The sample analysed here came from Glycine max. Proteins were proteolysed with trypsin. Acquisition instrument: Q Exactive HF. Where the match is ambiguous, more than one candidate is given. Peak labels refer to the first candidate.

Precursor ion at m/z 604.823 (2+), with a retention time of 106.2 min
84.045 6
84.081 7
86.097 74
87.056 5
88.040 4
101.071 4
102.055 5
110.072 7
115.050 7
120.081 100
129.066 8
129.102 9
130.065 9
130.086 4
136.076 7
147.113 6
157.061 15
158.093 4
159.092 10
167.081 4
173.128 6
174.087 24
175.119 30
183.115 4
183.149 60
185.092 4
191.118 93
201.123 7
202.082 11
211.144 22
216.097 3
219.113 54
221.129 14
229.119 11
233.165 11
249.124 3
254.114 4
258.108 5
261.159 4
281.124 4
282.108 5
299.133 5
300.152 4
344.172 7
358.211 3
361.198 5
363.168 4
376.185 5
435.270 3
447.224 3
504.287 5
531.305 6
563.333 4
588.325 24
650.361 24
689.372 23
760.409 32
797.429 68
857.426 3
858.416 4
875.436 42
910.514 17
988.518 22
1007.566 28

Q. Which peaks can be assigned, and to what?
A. y1 (175.119); y3 (435.270); y4 (563.333); y5 (650.361); y6 (797.429); y7 (910.514); y8 (1007.566); y8++ (504.287); b2 (202.082); b3 (299.133); y1-NH3 (158.093); b3-H2O (281.124); b3-NH3 (282.108); a1 (87.056); a2 (174.087); int(SP-H2O) (167.081); int(PI-CO) (183.149); int(SP) (185.092); int(PI) (211.144); int(SQ) (216.097); int(IF-CO) (233.165); int(IF) (261.159); int(PIF) (358.211); int(FSQ) (363.168); imm. Q-NH3 (84.045); imm. L/I (86.097); imm. Q (101.071); imm. F (120.081)

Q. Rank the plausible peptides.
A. NSPIFSQFIR (prob. 99%)
Probable second peptide in the scan: AFLDATGGLWR, charge 2, m/z 603.82; its peaks: b2 (219.113); y2 (361.198); b4 (447.224); y4 (531.305); y5 (588.325); y6 (689.372); y7 (760.409); y8 (875.436); y9 (988.518)